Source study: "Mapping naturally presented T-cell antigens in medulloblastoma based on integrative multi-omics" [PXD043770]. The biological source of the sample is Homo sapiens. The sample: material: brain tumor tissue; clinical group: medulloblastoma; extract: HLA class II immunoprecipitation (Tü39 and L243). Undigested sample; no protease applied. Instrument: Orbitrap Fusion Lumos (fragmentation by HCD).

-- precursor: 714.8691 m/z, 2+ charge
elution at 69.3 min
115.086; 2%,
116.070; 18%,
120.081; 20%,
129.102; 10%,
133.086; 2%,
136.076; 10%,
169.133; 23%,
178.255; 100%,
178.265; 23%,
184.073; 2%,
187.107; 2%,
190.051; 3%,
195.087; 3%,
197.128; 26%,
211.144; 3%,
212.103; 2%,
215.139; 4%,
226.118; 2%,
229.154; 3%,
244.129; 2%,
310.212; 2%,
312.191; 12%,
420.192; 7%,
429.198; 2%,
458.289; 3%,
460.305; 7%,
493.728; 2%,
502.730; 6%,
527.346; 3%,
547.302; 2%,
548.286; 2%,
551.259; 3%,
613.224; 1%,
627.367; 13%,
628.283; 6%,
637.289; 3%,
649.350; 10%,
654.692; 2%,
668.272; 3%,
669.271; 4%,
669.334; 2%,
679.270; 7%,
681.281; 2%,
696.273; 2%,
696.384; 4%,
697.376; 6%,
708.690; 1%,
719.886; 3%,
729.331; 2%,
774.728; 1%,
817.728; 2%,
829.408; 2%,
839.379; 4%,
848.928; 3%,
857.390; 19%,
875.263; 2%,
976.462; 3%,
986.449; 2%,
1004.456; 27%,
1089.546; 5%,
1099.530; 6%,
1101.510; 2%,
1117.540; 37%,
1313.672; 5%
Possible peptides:
1) GHAFGSATQFLPVP (confidence 99%)
Modifications: none
Calculated mass: 1427.7197 Da
Backbone bonds with an ion: 8 of 13
Source protein: DNA-dependent protein kinase catalytic subunit (PRKDC, P78527)
Residues: 3943-3956
Organism: Homo sapiens
Observed mass: 1427.724 Da
Stretches of unproven order: G1-H2, A3-A7
Peak identities:
mz,ion
116.070,y_1
120.081,Imm-F
195.087,b_2
197.128,y_2-H2O
215.139,y_2
310.212,int. LPV
312.191,y_3
420.192,b_9-H2O++
429.198,b_9++
493.728,b_10-H2O++
502.730,b_10++
628.283,b_7
729.331,b_8
839.379,b_9-H2O
857.390,b_9
976.462,a_10
986.449,b_10-H2O
1004.456,b_10
1089.546,a_11
1099.530,b_11-H2O
1117.540,b_11
1313.672,b_13